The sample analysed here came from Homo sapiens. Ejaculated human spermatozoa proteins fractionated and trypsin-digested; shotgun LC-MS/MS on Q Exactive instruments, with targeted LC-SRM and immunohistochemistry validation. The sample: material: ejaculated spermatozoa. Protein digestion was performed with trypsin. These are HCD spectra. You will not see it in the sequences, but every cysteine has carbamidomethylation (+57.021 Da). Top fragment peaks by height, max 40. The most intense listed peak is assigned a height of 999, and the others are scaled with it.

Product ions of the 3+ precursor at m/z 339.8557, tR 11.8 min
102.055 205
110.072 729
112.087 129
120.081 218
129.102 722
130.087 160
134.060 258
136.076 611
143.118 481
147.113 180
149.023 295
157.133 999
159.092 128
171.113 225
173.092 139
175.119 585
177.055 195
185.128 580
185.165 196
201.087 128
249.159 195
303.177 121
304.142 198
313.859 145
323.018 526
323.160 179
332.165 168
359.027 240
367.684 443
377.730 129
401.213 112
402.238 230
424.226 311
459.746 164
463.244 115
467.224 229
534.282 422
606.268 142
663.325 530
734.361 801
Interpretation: VALAEACRK
Confidence in the match: 99%
Modified residues: only the fixed ones | Calculated monoisotopic mass: 1016.5437 Da | Matched intensity: 42% | Backbone bonds with an ion: 7 of 8 | Species: Homo sapiens | Neutral mass: 1016.545 Da | Order taken from the database: C7-R8
Explained peaks:
102.055: imm E
112.087: imm R-NH3
129.102: y1-H2O
130.087: y1-NH3
143.118: a2
147.113: y1
171.113: b2
323.160: y5-H2O++
332.165: y5++
367.684: y6++
424.226: y7++
459.746: y8++
463.244: y3
534.282: y4
663.325: y5
734.361: y6